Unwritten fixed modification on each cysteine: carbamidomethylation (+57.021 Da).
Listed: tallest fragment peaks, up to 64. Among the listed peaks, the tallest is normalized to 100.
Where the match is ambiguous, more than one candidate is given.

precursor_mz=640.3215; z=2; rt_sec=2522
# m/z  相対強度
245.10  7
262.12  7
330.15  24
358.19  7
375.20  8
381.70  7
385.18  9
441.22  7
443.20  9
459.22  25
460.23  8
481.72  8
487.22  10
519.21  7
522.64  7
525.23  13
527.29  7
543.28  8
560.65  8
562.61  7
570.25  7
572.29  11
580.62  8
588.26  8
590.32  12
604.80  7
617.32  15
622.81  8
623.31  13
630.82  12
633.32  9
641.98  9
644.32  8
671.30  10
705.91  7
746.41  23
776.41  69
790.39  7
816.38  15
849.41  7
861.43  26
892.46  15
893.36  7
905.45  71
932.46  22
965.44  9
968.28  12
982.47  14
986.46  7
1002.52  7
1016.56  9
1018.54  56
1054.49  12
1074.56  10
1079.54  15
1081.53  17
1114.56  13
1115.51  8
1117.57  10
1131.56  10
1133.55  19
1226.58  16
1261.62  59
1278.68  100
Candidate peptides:
  FNLETTQEGIK (confidence 0.90)
Mods: none; Error: -13.4 ppm; Intensity explained: 28%; Backbone bonds with an ion: 4 of 10; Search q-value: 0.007; Precursor neutral mass: 1278.628 Da
Identified fragments: b2-NH3 (245.10), b2 (262.12), b3 (375.20), b4-NH3 (487.22), b5-NH3 (588.26), y7 (776.41), b7-H2O (816.38), y8 (905.45), y9 (1018.54), y10-H2O (1114.56), b10 (1133.55)

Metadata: Peptides were produced with trypsin as the protease. Acquisition was done on timsTOF Pro.